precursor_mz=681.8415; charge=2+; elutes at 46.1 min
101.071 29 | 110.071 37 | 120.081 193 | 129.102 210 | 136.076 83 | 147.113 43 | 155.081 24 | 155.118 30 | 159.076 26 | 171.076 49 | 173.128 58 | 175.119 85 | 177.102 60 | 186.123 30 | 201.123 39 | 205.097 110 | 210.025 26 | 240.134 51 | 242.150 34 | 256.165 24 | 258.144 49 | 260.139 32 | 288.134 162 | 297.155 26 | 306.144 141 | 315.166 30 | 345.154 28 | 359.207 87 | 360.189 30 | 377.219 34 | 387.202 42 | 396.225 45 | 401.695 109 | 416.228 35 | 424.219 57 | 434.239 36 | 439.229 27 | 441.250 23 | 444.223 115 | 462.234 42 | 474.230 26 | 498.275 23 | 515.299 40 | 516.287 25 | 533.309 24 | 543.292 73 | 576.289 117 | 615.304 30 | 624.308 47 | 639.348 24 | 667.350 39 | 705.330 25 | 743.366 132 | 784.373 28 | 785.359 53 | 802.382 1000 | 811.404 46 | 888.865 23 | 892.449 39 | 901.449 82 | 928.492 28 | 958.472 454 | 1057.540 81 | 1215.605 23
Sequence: FGTVGVPEHTYR (secure)
Elemental formula: C62H91N17O18
Calculated mass: 1361.6728 Da
Precursor error: -3.2 ppm
Protein: Thy-1 membrane glycoprotein (THY1, P04216)
Residues: 64-75
Protein's organism: Homo sapiens
Neutral mass: 1361.668 Da
Order taken from the database: T10-Y11
Peak annotations: 802.382 -> y6, 958.472 -> y8, 120.081 -> Imm-F, 288.134 -> b3-H2O, 306.144 -> b3, 576.289 -> y4, 444.223 -> b5-H2O, 205.097 -> b2, 401.695 -> y6^2+, 175.119 -> y1, 136.076 -> Imm-Y, 901.449 -> y7, 1057.540 -> y9, 543.292 -> b6-H2O, 177.102 -> a2, 173.128 -> int. TV-CO, 785.359 -> y6-NH3, 240.134 -> int. GTV-H2O, 258.144 -> int. GTV, 387.202 -> b4-H2O, 462.234 -> b5, 201.123 -> int. TV, 110.071 -> Imm-H, 434.239 -> a5, 315.166 -> int. GTVG, 784.373 -> y6-H2O, 439.229 -> y3, 159.076 -> int. GT, 705.330 -> y5, 256.165 -> int. VGV, 1215.605 -> y11

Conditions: Sample source (organism): Homo sapiens. Recorded for this sample: material: lung tissue; clinical group: adjacent non-malignant lung tissue; method: nanoLC-MS/MS, Q Exactive Plus, data-dependent, label-free. The technique used to fragment the peptides was HCD.